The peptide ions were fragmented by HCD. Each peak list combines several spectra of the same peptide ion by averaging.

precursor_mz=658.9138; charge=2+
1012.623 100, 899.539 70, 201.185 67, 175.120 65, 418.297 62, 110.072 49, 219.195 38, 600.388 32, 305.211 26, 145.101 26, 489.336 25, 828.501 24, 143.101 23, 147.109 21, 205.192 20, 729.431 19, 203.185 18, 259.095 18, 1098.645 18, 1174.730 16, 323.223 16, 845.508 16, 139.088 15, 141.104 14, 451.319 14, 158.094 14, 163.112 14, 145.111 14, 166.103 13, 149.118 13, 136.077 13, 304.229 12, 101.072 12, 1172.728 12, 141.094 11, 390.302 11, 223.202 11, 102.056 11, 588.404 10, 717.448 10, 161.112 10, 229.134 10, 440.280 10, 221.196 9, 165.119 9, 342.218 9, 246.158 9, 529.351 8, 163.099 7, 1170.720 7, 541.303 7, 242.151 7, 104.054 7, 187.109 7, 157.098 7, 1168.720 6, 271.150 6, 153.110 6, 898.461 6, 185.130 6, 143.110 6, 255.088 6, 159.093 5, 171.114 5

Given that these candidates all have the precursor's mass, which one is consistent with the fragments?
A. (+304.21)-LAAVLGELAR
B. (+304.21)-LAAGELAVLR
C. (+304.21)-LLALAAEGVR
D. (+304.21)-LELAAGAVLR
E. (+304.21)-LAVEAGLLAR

The answer is E.

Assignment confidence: 99%
Interpreted peaks: Imm-E 102.056, y_1-NH3+ 158.094, y_1+ 175.120, y_2-NH3+ 229.134, int AGL 242.151, y_2+ 246.158, tag ion 305.211, y_3-NH3+ 342.218, a_1+ 390.302, b_1+ 418.297, b_2+ 489.336, y_5+ 529.351, b_3+ 588.404, y_6+ 600.388, b_4+ 717.448, y_7+ 729.431, y_8+ 828.501, b_6+ 845.508, y_9+ 899.539